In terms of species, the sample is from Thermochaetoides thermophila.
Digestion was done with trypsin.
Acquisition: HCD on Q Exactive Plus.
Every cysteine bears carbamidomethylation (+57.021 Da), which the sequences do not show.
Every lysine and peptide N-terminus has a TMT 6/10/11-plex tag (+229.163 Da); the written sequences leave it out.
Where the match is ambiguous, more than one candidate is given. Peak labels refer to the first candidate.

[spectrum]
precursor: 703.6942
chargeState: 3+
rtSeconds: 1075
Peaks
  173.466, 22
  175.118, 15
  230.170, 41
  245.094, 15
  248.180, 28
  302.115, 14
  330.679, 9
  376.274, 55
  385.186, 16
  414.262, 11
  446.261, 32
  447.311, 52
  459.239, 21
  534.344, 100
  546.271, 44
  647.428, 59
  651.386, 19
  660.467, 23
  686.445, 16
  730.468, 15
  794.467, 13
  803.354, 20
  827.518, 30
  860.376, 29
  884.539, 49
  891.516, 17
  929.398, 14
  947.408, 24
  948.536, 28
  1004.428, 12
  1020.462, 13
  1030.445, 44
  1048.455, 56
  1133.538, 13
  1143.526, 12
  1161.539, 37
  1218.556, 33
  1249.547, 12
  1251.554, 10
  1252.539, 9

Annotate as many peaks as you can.
cleaved tag (230.17); int PM[Oxidation] (245.09); int GPM[Oxidation] (302.12); y1 (376.27); y6-CH4SO++ (414.26); y6++ (446.26); y2 (447.31); b2 (459.24); y3 (534.34); b3 (546.27); y4 (647.43); y5-CH4SO (730.47); y5 (794.47); b5 (803.35); y6-CH4SO (827.52); b6 (860.38); y7-CH4SO (884.54); y6 (891.52); b7-H2O (929.40); b7 (947.41); y7 (948.54); a8 (1020.46); b8-H2O (1030.45); b8 (1048.46); a9 (1133.54); b9-H2O (1143.53); b9 (1161.54); b10 (1218.56)

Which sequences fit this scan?
* NDSPCGSTIGPM[Oxidation]LSAK: 99%

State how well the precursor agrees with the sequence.
The m/z should be 703.6955 in theory, so the error is -1.9 ppm.

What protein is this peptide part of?
aspartyl aminopeptidase (CTHT_0070450, G0SHL4, Chaetomium thermophilum), residues 418 to 433.